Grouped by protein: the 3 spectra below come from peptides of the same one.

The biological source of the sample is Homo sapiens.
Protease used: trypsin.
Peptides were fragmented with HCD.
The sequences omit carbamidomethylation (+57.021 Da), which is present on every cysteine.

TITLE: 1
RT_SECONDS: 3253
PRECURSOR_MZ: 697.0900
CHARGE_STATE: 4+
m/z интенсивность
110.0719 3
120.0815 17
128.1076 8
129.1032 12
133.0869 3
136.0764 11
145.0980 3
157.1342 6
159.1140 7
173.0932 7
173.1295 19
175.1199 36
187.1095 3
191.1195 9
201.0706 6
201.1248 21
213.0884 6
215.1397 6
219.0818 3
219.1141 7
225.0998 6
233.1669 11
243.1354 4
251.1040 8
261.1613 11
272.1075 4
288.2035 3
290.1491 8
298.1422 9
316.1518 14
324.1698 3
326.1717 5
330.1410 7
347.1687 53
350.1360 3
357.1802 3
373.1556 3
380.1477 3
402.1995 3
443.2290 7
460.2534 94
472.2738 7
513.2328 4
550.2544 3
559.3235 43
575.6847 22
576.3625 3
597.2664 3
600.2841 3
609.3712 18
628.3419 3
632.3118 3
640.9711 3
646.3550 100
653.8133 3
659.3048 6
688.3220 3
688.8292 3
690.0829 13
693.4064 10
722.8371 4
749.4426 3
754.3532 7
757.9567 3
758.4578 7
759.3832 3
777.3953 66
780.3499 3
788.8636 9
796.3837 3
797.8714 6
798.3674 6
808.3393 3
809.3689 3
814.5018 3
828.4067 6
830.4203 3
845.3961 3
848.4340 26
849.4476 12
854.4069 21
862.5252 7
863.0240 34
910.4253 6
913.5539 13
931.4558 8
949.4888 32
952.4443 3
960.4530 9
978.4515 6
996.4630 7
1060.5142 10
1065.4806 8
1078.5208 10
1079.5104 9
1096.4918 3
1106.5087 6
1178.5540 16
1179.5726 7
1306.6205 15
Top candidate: VTDYAEEKEIQSSNLETAMSVIGDR
Est. probability: 0.99
Peak labels: 136.0764 immonium Y | 145.0980 internal-TA-CO | 159.1140 internal-SV-CO | 173.0932 internal-TA | 173.1295 a2+ | 175.1199 y1+ | 187.1095 internal-SV | 201.0706 internal-MS-H2O | 201.1248 b2+ | 215.1397 internal-EI-CO | 219.0818 internal-MS | 243.1354 internal-EI | 290.1491 y2+ | 298.1422 b3-H2O+ | 316.1518 b3+ | 330.1410 y3-NH3+ | 347.1687 y3+ | 350.1360 internal-DYA | 357.1802 internal-NLE | 380.1477 internal-TDY | 402.1995 internal-SSNL | 443.2290 y4-NH3+ | 460.2534 y4+ | 550.2544 b5+ | 559.3235 y5+ | 628.3419 y6-H2O+ | 646.3550 y6+ | 653.8133 b11++ | 688.3220 b12-H2O++ | 688.8292 b12-H2O++ isotope | 759.3832 y7-H2O+ | 777.3953 y7+ | 780.3499 a7+ | 788.8636 b14-H2O++ | 797.8714 b14++ | 798.3674 b14++ isotope | 808.3393 b7+ | 830.4203 y8-H2O+ | 845.3961 b15-H2O++ | 848.4340 y8+ | 854.4069 b15++ | 910.4253 b16-NH3++ | 949.4888 y9+ | 960.4530 b17-H2O++ | 996.4630 b18-NH3++ | 1060.5142 y10-H2O+ | 1065.4806 b9+ | 1078.5208 y10+ | 1178.5540 b10+ | 1306.6205 b11+

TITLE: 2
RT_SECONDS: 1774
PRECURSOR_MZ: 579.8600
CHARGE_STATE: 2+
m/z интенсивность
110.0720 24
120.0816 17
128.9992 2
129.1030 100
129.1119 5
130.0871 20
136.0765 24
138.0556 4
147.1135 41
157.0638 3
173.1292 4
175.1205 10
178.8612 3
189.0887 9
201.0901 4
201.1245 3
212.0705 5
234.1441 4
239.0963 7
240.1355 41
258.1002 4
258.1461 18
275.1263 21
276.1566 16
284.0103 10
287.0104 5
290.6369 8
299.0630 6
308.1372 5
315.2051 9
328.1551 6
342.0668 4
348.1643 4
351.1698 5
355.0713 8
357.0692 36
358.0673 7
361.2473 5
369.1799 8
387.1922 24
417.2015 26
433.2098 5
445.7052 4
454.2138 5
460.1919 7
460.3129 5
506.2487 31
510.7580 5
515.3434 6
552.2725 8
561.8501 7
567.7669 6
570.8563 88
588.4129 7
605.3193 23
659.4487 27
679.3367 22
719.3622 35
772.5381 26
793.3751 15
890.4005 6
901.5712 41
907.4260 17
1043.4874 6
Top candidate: EKELAKVTIK
Est. probability: 0.99
Peak labels: 129.1030 y1-H2O+ | 130.0871 y1-NH3+ | 147.1135 y1+ | 240.1355 b2-H2O+ | 258.1461 b2+ | 361.2473 y3+ | 369.1799 b3-H2O+ | 387.1922 b3+ | 460.3129 y4+ | 515.3434 y9++ | 570.8563 precursor-H2O++ | 588.4129 y5+ | 659.4487 y6+ | 772.5381 y7+ | 901.5712 y8+

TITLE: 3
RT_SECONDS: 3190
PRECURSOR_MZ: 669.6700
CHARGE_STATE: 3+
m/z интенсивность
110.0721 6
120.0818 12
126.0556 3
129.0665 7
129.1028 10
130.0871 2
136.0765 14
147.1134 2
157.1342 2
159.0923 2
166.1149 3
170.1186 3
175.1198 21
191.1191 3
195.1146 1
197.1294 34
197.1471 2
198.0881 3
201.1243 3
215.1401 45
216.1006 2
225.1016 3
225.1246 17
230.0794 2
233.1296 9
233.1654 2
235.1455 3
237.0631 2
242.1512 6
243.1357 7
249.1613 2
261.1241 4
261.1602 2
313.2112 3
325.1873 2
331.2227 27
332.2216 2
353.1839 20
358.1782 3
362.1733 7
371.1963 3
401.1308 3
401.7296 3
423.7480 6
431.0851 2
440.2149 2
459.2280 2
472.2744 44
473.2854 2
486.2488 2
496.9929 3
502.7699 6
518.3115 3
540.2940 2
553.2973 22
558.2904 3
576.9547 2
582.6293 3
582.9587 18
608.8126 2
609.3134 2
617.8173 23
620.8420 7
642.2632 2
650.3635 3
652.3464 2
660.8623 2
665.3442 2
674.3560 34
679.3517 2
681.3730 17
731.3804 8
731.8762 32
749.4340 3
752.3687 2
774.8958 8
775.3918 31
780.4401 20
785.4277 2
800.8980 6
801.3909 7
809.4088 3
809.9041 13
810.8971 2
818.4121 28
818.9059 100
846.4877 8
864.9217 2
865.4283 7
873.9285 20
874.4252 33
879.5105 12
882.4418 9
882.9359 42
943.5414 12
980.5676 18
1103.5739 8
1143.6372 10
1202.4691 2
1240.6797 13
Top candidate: EIQSSN[+0.9840]LETAMSVIGDRR
Est. probability: 0.99
Peak labels: 166.1149 y2++ | 175.1198 y1+ | 198.0881 internal-QS-H2O | 215.1401 a2+ | 216.1006 internal-QS | 225.1246 b2-H2O+ | 242.1512 internal-IQ | 243.1357 b2+ | 313.2112 y2-H2O+ | 331.2227 y2+ | 353.1839 b3-H2O+ | 371.1963 b3+ | 401.7296 y7++ | 440.2149 b4-H2O+ | 486.2488 y4-NH3+ | 502.7699 y9++ | 553.2973 y10++ | 608.8126 y11-H2O++ | 609.3134 y11-H2O++ isotope | 617.8173 y11++ | 674.3560 y12++ | 731.8762 y13++ | 775.3918 y14++ | 785.4277 y7-NH3+ | 809.9041 y15-H2O++ | 818.9059 y15++ | 873.9285 y16-H2O++ | 874.4252 y16-NH3++ | 882.9359 y16++

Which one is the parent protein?
Huntingtin-interacting protein K (HYPK, Q9NX55).

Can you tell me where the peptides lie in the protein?
VTDYAEEKEIQSSNLETAMSVIGDR (38-62), EIQSSNLETAMSVIGDRR (46-63), EKELAKVTIK (74-83).

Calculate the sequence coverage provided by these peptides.
36 of 121 residues, which is 30%.